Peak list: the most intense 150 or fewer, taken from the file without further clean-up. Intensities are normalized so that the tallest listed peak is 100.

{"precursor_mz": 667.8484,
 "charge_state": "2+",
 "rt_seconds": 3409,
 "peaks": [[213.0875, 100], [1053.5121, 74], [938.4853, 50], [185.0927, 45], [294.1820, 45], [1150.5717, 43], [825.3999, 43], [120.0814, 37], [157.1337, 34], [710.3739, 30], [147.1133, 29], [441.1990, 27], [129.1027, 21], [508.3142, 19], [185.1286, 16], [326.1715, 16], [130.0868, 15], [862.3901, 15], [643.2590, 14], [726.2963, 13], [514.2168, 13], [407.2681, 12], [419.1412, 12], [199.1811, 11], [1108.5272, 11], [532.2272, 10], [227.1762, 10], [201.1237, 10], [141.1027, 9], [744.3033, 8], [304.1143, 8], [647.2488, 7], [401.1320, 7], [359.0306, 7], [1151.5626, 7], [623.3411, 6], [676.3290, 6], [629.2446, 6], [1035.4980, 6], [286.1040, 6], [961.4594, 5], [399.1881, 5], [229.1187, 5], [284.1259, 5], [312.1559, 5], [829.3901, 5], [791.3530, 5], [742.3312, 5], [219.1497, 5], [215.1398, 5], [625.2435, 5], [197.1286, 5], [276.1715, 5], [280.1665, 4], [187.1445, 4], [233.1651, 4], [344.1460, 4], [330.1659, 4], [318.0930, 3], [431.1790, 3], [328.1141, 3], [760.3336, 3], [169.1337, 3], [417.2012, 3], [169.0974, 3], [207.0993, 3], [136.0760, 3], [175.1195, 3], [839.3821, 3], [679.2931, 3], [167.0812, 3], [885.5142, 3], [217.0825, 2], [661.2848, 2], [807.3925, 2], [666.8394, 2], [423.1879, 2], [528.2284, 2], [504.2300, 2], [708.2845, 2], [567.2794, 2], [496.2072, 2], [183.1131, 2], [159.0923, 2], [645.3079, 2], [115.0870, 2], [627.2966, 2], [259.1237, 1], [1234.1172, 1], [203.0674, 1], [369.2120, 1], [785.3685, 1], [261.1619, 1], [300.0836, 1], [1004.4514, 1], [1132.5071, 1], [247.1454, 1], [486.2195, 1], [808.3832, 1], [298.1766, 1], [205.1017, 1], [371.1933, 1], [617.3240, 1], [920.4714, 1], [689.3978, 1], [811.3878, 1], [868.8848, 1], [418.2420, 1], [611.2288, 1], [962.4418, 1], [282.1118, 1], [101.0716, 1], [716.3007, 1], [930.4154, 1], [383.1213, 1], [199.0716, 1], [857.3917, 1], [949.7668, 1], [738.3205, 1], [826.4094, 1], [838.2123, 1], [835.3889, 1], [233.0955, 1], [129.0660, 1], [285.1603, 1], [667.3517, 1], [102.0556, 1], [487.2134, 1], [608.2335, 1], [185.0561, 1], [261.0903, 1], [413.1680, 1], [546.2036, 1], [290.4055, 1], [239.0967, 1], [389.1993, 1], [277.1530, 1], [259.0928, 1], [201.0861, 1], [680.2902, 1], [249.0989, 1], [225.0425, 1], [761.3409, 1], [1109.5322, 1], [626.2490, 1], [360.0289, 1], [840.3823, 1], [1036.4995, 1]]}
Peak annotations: 120.0814: imm(F), 129.1027: y1-18, 130.0868: y1-17, 141.1027: internal AP-28, 147.1133: y1, 157.1337: a2, 169.0974: internal AP, 185.0561: internal DS-18, 185.0927: internal PD-28, 185.1286: b2, 187.1445: internal TL-28, 197.1286: internal TL-18, 199.0716: internal DT-18, 201.1237: internal DL-28, 203.0674: internal DS, 213.0875: internal PD, 215.1398: internal TL, 217.0825: internal DT, 229.1187: internal DL, 233.1651: internal LF-28, 261.1619: internal LF, 276.1715: y2-18, 277.1530: y2-17, 284.1259: internal APD, 286.1040: internal SDT-18, 294.1820: y2, 300.0836: internal DSD-18, 304.1143: internal SDT, 312.1559: internal DTL-18, 318.0930: internal DSD, 326.1715: internal PDL, 330.1659: internal DTL, 344.1460: internal DLD, 407.2681: y3, 417.2012: internal SDTL, 419.1412: internal DSDT, 431.1790: internal DLDS, 441.1990: internal PDLD, 508.3142: y4, 528.2284: internal PDLDS, 623.3411: y5, 643.2590: internal PDLDSD, 710.3739: y6, 807.3925: y7-18, 825.3999: y7, 826.4094: y7+i, 920.4714: y8-18, 938.4853: y8, 1035.4980: y9-18, 1036.4995: y9-18+i, 1053.5121: y9, 1150.5717: y10
First choice: IAPDLDSDTLFK (prob. 0.99)
Precursor error: +4.3 ppm | Backbone bonds with an ion: 10 of 11 | Source protein: C4-type zinc ribbon domain-containing protein (HMPREF9195_02183, A0AA87NQI1) | Location: 169-180 | Neutral mass: 1333.682 Da
Another precursor seems to contribute: LLFVADEEVGSR, charge 2, m/z 667.85; its peaks: 175.1195: y1, 227.1762: b2, 418.2420: y4, 676.3290: y6, 791.3530: y7, 862.3901: y8, 961.4594: y9, 1108.5272: y10

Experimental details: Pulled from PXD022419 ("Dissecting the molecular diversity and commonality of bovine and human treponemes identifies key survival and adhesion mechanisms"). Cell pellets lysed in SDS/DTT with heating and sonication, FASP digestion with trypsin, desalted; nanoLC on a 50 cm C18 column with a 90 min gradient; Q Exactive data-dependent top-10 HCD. Conditions of this sample: organism: Treponema sp. T19; material: cell pellet. The digesting enzyme was trypsin. Spectra were acquired on Q Exactive.